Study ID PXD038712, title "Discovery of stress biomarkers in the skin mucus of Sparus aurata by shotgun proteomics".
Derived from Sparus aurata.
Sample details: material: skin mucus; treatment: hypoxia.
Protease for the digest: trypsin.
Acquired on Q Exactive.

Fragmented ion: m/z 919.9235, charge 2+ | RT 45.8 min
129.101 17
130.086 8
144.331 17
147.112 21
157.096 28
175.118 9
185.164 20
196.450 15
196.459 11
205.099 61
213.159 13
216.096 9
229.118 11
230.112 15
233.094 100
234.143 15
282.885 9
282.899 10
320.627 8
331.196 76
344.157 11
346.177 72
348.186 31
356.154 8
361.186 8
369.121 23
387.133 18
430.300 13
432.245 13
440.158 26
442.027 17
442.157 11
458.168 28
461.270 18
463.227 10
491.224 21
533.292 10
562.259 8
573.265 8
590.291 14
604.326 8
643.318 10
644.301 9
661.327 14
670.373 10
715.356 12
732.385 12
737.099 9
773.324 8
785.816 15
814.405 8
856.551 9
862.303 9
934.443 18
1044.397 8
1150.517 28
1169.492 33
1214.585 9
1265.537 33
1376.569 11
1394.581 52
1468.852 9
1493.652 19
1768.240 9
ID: TMLVEDSESDQATTPSK
Match probability: 99%
Modified residues: none
Molecular formula: C74H123N19O33S
Calculated mass: 1837.8251 Da
Error: +4.0 ppm
Bond coverage: 13 of 16
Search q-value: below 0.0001
Organism: Sparus aurata
Precursor neutral mass: 1837.832 Da
Fragment assignments:
129.101 17 y1-H2O
130.086 8 y1-NH3
144.331 17 unassigned
147.112 21 y1
157.096 28 unassigned
175.118 9 unassigned
185.164 20 internal LV-CO
196.450 15 unassigned
196.459 11 unassigned
205.099 61 a2
213.159 13 internal LV
216.096 9 unassigned
229.118 11 internal VE
230.112 15 unassigned
233.094 100 b2
234.143 15 y2
282.885 9 unassigned
282.899 10 unassigned
320.627 8 unassigned
331.196 76 y3
344.157 11 unassigned
346.177 72 b3
348.186 31 unassigned
356.154 8 unassigned
361.186 8 unassigned
369.121 23 unassigned
387.133 18 unassigned
430.300 13 unassigned
432.245 13 y4
440.158 26 unassigned
442.027 17 unassigned
442.157 11 unassigned
458.168 28 unassigned
461.270 18 unassigned
463.227 10 unassigned
491.224 21 unassigned
533.292 10 y5
562.259 8 unassigned
573.265 8 unassigned
590.291 14 unassigned
604.326 8 y6
643.318 10 unassigned
644.301 9 unassigned
661.327 14 unassigned
670.373 10 unassigned
715.356 12 y7-NH3
732.385 12 y7
737.099 9 unassigned
773.324 8 unassigned
785.816 15 unassigned
814.405 8 unassigned
856.551 9 unassigned
862.303 9 unassigned
934.443 18 y9
1044.397 8 unassigned
1150.517 28 y11
1169.492 33 unassigned
1214.585 9 unassigned
1265.537 33 y12
1376.569 11 y13-H2O
1394.581 52 y13
1468.852 9 unassigned
1493.652 19 y14
1768.240 9 unassigned